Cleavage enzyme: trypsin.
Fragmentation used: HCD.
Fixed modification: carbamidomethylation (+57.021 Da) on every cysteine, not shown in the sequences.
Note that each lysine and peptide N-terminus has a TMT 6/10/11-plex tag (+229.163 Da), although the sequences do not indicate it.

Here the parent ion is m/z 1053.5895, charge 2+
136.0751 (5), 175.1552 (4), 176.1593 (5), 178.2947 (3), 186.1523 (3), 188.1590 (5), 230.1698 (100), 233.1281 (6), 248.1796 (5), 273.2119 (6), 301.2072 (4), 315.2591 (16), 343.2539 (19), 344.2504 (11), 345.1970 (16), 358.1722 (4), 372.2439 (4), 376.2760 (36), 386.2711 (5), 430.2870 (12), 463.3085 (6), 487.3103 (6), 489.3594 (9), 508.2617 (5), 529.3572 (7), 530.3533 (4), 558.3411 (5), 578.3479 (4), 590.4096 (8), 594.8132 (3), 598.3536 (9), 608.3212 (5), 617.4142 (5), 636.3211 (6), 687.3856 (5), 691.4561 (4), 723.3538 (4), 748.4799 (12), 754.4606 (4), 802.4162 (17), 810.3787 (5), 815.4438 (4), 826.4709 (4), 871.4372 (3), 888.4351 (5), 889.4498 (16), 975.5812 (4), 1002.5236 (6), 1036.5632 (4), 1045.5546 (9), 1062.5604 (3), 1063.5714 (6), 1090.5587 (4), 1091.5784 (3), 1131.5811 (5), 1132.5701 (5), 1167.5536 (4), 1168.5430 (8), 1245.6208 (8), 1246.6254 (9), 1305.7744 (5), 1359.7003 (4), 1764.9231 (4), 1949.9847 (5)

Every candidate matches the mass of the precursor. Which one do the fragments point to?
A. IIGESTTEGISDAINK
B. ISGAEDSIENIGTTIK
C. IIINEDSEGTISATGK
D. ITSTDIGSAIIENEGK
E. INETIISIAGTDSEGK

Result: B, ISGAEDSIENIGTTIK. Count of matched b and y ions: 2 for A, 15 for B, 2 for C, 2 for D and 3 for E.

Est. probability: 99%
Fragment ions: 230.17 [tag ion], 376.28 [y1], 343.25 [b1], 802.42 [b6], 889.45 [b7], 315.26 [a1], 430.29 [b2], 748.48 [y5], 489.36 [y2], 1246.63 [b10 13C], 590.41 [y3], 1245.62 [b10], 487.31 [b3], 1002.52 [b8], 1131.58 [b9], 687.39 [b5], 558.34 [b4], 530.35 [a4], 691.46 [y4], 871.44 [b7-H2O]